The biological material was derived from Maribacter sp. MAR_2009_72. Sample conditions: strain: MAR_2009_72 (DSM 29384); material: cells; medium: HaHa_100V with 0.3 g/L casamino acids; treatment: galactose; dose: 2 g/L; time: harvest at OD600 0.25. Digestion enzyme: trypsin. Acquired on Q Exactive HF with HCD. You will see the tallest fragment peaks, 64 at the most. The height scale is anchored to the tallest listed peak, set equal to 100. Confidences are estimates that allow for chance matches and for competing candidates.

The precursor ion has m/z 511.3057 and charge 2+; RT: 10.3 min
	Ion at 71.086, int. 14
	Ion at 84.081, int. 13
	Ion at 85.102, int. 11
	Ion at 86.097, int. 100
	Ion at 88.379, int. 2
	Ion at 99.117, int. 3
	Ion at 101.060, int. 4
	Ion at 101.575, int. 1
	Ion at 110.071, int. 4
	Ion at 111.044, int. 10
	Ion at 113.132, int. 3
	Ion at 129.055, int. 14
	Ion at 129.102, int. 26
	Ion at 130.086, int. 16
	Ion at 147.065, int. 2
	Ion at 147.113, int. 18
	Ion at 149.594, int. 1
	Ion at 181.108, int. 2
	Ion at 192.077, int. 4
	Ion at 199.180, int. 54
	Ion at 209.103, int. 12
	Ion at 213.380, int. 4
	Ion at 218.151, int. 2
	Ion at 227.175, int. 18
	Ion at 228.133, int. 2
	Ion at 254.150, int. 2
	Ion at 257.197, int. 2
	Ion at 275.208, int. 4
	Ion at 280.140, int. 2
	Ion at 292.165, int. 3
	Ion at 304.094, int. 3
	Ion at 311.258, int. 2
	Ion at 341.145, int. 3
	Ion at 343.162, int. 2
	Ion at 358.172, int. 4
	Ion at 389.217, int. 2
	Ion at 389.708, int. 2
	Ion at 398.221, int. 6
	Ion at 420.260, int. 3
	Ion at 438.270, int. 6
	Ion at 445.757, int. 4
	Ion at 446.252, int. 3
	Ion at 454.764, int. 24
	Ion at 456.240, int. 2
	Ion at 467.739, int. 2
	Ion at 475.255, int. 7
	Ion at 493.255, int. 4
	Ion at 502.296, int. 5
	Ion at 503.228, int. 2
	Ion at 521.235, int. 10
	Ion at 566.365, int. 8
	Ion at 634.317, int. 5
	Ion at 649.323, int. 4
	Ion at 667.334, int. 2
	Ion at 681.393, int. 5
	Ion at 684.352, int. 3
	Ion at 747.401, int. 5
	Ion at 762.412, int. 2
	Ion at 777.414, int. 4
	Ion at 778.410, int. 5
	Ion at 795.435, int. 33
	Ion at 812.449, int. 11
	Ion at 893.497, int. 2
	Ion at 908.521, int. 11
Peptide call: ILNDKYKK
Conf.: 99%
Modified residues: none | Calculated monoisotopic mass: 1020.5968 Da | Error: +0.1 ppm | Bonds covered: 7 of 7 | Order not shown by the fragments: none
What each peak is:
imm K-NH3 84.081
imm L/I 86.097
y1-H2O 129.102
y1-NH3 130.086
y1 147.113
a2 199.180
b2 227.175
internal LN 228.133
y2-H2O 257.197
y2 275.208
internal KY 292.165
internal LND 343.162
internal NDK 358.172
y6-H2O^2+ 389.217
y6-NH3^2+ 389.708
y6^2+ 398.221
y3-H2O 420.260
y3 438.270
y7-H2O^2+ 445.757
y7-NH3^2+ 446.252
y7^2+ 454.764
b4 456.240
prec-H2O^2+ 502.296
internal NDKY 521.235
y4 566.365
y5 681.393
b6 747.401
y6-NH3 778.410
y6 795.435
y7 908.521